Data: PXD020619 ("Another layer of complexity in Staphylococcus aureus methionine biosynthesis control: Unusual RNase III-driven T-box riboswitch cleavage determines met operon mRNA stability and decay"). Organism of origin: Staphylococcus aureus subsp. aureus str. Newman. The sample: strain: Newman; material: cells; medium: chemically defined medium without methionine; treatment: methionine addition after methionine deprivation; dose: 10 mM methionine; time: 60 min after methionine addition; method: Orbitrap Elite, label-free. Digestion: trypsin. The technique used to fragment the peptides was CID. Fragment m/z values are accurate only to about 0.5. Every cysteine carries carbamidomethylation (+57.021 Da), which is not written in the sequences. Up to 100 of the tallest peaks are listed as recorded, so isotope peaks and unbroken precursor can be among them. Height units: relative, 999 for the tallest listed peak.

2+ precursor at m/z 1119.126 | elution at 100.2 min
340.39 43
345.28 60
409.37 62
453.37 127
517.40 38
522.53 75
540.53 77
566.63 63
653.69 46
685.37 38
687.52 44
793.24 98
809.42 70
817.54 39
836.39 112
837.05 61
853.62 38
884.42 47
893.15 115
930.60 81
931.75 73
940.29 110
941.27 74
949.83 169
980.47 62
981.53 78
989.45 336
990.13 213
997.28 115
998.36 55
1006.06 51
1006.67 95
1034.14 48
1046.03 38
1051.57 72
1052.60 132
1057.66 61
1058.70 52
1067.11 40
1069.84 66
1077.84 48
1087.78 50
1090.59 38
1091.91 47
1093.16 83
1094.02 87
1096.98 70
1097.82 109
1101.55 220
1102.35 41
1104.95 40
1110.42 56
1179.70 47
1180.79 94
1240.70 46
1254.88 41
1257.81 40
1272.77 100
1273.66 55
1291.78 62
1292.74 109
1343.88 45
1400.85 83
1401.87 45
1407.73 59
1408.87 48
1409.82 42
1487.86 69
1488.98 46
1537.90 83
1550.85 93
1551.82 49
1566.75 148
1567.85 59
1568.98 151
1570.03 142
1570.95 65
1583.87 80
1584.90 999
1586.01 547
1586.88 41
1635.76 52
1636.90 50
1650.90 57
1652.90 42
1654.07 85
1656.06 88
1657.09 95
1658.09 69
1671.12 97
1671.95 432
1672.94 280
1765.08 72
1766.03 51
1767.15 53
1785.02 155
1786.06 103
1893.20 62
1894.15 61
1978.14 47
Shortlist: not identified